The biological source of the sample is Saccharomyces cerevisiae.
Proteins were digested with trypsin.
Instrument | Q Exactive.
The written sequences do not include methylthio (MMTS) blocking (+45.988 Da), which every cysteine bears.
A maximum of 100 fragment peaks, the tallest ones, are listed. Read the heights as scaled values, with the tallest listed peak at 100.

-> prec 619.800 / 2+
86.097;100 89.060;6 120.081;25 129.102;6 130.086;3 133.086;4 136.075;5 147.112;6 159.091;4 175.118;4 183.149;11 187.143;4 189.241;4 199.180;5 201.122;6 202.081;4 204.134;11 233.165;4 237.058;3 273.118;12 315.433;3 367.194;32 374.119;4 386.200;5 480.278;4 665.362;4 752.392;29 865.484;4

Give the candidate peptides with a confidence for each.
[-17.0265]-QCLISNAIYGK (prob. 99%)

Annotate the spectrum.
86.10 is Imm-L/I, 129.10 is y1-H2O+, 130.09 is y1-NH3+, 136.08 is Imm-Y, 147.11 is y1+, 201.12 is internal IS, 202.08 is internal SN, 204.13 is y2+, 273.12 is internal SNA, 367.19 is y3+, 374.12 is b3+, 386.20 is internal ISNA, 480.28 is y4+, 665.36 is y6+, 752.39 is y7+, 865.48 is y8+